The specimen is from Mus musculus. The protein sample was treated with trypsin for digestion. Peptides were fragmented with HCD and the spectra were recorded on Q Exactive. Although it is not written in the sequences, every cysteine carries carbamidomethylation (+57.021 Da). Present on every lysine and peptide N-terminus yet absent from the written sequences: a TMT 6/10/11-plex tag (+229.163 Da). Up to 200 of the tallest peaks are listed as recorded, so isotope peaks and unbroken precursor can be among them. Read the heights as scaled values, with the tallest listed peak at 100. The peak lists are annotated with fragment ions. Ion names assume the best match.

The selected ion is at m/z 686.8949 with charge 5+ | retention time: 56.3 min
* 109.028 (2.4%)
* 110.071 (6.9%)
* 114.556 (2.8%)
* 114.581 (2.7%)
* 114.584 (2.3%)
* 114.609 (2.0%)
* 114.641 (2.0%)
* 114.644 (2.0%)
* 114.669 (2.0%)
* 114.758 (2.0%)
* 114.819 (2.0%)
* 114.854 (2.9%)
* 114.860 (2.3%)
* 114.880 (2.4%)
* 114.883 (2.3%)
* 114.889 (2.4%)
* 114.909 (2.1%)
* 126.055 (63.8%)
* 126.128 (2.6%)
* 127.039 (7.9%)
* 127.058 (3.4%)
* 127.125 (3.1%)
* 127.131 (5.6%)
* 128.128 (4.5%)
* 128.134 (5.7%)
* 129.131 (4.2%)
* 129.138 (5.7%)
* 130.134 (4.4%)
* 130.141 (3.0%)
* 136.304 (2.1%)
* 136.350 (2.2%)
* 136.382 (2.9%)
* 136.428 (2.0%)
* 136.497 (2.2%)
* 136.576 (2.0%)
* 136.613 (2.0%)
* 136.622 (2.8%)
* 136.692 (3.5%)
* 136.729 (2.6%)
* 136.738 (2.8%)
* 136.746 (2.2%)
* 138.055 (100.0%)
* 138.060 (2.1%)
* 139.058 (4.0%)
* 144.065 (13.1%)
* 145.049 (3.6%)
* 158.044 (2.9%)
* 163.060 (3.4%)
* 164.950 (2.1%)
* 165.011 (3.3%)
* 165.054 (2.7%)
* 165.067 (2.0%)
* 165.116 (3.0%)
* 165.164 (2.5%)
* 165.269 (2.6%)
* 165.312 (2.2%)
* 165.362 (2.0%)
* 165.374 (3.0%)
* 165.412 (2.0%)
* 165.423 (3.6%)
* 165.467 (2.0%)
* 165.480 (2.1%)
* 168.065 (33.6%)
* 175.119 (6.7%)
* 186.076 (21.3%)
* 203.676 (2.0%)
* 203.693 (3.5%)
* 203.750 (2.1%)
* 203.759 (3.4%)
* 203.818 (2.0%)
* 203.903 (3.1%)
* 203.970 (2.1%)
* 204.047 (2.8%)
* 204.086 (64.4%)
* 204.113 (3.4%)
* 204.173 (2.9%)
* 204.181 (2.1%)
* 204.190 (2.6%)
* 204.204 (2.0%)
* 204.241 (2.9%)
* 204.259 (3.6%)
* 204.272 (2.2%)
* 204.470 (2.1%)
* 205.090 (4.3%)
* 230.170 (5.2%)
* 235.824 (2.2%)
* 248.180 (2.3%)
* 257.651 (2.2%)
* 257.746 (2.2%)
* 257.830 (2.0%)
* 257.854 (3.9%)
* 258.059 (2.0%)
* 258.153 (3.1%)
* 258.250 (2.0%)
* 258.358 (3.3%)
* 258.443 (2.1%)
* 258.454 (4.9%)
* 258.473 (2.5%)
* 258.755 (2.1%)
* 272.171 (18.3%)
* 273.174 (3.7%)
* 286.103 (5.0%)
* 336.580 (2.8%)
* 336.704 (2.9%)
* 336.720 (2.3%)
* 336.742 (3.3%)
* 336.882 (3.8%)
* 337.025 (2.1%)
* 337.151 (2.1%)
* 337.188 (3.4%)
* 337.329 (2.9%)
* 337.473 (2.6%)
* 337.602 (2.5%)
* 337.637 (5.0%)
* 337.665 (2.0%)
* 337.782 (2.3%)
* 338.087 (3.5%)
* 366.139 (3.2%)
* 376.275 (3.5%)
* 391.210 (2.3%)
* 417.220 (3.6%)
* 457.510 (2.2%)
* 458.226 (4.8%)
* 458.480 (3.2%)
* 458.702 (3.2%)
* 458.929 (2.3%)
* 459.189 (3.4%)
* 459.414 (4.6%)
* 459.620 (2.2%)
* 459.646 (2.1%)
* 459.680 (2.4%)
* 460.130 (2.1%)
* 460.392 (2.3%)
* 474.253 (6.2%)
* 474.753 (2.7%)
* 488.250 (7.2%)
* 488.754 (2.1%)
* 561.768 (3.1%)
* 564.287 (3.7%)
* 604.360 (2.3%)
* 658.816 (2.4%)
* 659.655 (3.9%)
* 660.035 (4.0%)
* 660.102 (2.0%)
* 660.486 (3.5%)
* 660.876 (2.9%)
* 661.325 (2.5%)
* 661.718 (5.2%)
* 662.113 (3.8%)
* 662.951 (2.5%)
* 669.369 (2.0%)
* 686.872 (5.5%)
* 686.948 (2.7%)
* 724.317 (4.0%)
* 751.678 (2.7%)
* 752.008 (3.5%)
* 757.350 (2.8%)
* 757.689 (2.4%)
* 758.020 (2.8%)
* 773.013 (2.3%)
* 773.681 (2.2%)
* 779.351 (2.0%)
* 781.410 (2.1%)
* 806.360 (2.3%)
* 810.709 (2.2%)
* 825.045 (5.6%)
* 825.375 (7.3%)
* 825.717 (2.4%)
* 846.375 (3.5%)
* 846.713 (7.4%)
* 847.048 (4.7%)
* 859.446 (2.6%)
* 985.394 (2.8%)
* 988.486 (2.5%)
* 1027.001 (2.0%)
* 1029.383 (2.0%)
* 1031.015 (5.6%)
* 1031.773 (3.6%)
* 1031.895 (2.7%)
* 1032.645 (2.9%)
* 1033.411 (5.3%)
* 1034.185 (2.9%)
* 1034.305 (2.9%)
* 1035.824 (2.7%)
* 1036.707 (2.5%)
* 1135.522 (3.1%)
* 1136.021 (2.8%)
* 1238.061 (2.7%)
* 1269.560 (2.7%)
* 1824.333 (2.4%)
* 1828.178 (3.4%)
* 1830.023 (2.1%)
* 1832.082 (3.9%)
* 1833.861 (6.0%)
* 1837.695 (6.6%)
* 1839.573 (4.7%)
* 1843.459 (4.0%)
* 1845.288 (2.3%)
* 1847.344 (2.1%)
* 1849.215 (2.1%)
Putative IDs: unknown
Neutral mass: 3429.438 Da